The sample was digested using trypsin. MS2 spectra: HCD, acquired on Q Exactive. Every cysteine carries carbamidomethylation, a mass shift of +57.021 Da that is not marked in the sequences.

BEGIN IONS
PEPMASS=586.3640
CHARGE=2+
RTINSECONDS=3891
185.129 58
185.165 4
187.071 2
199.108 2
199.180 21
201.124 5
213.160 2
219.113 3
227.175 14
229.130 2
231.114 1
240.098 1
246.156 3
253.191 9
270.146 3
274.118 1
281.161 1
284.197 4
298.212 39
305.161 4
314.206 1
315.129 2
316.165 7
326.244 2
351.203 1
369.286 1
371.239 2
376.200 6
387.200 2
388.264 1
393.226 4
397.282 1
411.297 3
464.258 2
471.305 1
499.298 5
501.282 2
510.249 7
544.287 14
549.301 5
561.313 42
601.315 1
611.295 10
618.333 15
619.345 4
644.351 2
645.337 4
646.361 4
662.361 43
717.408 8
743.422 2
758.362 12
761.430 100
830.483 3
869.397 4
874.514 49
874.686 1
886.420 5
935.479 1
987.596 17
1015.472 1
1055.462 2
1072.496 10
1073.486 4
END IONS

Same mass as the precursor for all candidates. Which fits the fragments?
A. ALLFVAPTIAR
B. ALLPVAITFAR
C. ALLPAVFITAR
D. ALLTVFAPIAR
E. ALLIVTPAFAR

It is E, ALLIVTPAFAR. The number of matched b and y ions is 5 for A, 6 for B, 5 for C, 5 for D and 12 for E.

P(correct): 0.99
Peak labels: b2 = 185.13; internal IV-CO = 185.17; internal TP = 199.11; internal LL-CO = 199.18; internal VT = 201.12; internal IV = 213.16; internal AF = 219.11; internal LL = 227.18; y2-NH3 = 229.13; y2 = 246.16; internal TPA = 270.15; y5^2 = 281.16; b3 = 298.21; internal IVT = 314.21; internal PAF = 316.17; internal LIV = 326.24; y3-NH3 = 376.20; internal PAFA = 387.20; y3 = 393.23; b4 = 411.30; y4 = 464.26; y5-NH3 = 544.29; y5 = 561.31; y6-H2O = 644.35; y6-NH3 = 645.34; y6 = 662.36; y7-H2O = 743.42; y7 = 761.43; y8 = 874.51; y9 = 987.60